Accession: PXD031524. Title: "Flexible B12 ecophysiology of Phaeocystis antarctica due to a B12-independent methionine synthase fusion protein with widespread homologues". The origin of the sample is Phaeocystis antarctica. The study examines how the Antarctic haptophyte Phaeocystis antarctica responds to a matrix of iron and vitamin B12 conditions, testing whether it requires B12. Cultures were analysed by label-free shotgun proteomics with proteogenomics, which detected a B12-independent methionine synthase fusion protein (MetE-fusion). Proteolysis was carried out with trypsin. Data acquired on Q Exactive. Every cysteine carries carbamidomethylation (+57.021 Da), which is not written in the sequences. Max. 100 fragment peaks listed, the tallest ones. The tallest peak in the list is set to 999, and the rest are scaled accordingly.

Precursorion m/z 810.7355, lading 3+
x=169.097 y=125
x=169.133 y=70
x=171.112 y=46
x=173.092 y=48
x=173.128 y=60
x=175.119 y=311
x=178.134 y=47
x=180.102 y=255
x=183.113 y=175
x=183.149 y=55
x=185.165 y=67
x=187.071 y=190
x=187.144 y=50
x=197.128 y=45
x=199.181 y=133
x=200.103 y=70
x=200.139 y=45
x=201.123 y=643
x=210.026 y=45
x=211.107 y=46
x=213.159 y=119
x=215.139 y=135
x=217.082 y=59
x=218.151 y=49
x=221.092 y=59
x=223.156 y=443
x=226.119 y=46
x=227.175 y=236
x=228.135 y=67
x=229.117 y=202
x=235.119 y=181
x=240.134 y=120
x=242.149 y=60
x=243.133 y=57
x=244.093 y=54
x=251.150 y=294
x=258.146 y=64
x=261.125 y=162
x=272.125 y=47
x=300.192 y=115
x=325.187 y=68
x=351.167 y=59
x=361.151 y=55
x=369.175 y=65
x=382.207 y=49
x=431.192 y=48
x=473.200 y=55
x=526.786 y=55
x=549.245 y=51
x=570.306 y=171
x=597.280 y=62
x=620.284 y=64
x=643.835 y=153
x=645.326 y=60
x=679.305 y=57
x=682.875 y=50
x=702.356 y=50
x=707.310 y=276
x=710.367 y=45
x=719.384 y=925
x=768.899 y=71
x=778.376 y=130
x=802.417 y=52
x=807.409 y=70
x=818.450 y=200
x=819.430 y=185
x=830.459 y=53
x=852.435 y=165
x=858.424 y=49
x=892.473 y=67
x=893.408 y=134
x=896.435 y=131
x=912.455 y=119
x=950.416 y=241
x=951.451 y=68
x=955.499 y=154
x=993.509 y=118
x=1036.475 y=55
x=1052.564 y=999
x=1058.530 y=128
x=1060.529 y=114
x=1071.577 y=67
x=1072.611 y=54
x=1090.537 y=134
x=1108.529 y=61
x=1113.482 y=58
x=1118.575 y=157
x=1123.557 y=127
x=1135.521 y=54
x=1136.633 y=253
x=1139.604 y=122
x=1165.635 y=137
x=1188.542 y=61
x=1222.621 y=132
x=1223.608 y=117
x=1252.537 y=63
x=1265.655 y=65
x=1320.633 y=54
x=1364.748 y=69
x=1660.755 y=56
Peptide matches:
* EVYGGTWTGDAQLPHVPGNLYR (confidence 99%)
Monoisotopic mass: 2429.1764 Da
Intensity explained: 35%
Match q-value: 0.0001
Taxon: Phaeocystis antarctica
Observed mass: 2429.185 Da
Fragment matches: y9 = 1052.564, y6 = 719.384, a2 = 201.123, y1 = 175.119, b2 = 229.117, y7 = 818.450, y15²⁺ = 819.430, y8 = 955.499, y10 = 1165.635, y16²⁺ = 912.455, y14²⁺ = 768.899, y12 = 1364.748, y9²⁺ = 526.786, internal GDA = 244.093, y12²⁺ = 682.875, y6-NH3 = 702.356, internal PGNL = 382.207, b4-H2O = 431.192, b2-H2O = 211.107